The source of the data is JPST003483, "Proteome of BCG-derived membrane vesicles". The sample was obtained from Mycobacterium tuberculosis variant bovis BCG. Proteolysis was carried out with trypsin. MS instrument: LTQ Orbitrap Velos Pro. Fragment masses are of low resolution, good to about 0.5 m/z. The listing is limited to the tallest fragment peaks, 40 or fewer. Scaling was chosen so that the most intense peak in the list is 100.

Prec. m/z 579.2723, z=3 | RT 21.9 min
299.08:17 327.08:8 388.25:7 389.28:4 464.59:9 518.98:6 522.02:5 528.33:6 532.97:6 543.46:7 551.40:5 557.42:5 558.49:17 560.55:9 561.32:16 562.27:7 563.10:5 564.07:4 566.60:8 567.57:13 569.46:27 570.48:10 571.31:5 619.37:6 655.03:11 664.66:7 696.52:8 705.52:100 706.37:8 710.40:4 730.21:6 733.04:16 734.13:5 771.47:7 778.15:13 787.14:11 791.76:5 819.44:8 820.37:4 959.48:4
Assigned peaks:
388.25  y3
532.97  y9(2+)
655.03  y11(2+)
705.52  y12(2+)
787.14  y13(2+)
327.08  b2
696.52  y12-H2O(2+)
778.15  y13-H2O(2+)
299.08  a2
Peptide call: YYTDEELAEHPGRR (confidence 90%)
Modified residues: none | Explained intensity: 42%